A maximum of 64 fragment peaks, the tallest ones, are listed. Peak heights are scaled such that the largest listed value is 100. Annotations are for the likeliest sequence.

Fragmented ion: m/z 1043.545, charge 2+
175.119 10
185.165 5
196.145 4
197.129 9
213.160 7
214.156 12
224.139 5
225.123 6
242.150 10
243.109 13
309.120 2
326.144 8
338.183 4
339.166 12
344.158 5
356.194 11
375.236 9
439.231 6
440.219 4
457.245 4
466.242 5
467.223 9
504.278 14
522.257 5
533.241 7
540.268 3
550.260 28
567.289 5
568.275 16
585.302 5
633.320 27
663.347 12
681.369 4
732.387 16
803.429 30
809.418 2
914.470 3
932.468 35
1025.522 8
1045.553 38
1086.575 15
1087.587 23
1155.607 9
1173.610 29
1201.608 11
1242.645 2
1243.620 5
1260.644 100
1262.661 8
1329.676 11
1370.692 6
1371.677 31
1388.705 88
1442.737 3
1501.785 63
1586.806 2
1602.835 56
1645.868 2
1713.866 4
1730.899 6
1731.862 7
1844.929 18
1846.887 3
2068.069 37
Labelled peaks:
* 175.12 = y1
* 375.24 = y3
* 504.28 = y4
* 633.32 = y5
* 732.39 = y6
* 803.43 = y7
* 932.47 = y8
* 1045.55 = y9
* 1173.61 = y10
* 1260.64 = y11
* 1388.71 = y12
* 1501.79 = y13
* 1602.84 = y14
* 1730.90 = y15
* 1844.93 = y16
* 242.15 = b2
* 356.19 = b3
* 585.30 = b5
* 1155.61 = y10-H2O
* 1242.65 = y11-H2O
* 1243.62 = y11-NH3
* 1370.69 = y12-H2O
* 1371.68 = y12-NH3
* 1713.87 = y15-NH3
* 224.14 = b2-H2O
* 225.12 = b2-NH3
* 338.18 = b3-H2O
* 339.17 = b3-NH3
* 466.24 = b4-H2O
* 467.22 = b4-NH3
* 567.29 = b5-H2O
* 568.28 = b5-NH3
* 809.42 = b7-NH3
* 214.16 = a2
* 243.11 = int(NQ)
* 326.14 = int(NQT-H2O)
* 344.16 = int(NQT)
Best match: QLNQTLQSQLEAVEETVR 0.99
Elemental formula: C87H148N26O33
Share of listed intensity explained: 76%
Bonds covered: 15 of 17
Protein: Uncharacterized protein LOC113508290 isoform X1 (LOC113508290, A0A7E5X1J2)
Protein positions: 163-180
Taxon: Trichoplusia ni
Order not fixed by the main ion series: Q1-L2, T16-V17

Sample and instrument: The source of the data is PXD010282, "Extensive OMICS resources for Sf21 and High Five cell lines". The study's record names Spodoptera frugiperda and Trichoplusia ni. Peptides were generated by digestion with trypsin. These are deconvoluted peaks, so an ion of higher charge, the precursor included, can appear at its 1+ m/z.